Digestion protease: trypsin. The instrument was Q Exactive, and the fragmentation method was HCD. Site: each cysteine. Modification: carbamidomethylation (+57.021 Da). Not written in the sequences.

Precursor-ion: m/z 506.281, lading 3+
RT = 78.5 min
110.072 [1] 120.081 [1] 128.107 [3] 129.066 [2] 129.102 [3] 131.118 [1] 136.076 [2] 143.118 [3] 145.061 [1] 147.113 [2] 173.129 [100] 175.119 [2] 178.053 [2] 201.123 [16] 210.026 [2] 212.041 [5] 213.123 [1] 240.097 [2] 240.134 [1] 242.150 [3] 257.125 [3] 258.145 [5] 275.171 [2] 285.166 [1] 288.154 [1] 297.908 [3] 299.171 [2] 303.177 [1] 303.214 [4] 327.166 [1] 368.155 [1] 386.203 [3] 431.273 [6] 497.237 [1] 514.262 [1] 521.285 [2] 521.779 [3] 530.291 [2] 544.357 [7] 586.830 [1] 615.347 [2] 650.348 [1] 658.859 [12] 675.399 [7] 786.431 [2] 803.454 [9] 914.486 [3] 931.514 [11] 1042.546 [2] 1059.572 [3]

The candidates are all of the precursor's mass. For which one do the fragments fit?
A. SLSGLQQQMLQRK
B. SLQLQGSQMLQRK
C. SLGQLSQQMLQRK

A; SLSGLQQQMLQRK.

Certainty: 0.99
Peak labels: 147.113 is y1 | 303.214 is y2 | 431.273 is y3 | 544.357 is y4 | 675.399 is y5 | 803.454 is y6 | 931.514 is y7 | 1059.572 is y8 | 530.291 is y8++ | 586.830 is y9++ | 615.347 is y10++ | 658.859 is y11++ | 201.123 is b2 | 288.154 is b3 | 129.102 is y1-H2O | 786.431 is y6-NH3 | 914.486 is y7-NH3 | 1042.546 is y8-NH3 | 521.779 is y8-NH3++ | 650.348 is y11-NH3++ | 327.166 is b4-H2O | 173.129 is a2 | 145.061 is internal SG | 240.134 is internal LSG-H2O | 242.150 is internal LQ | 257.125 is internal QQ | 258.145 is internal LSG | 285.166 is internal QR | 299.171 is internal GLQ | 386.203 is internal SGLQ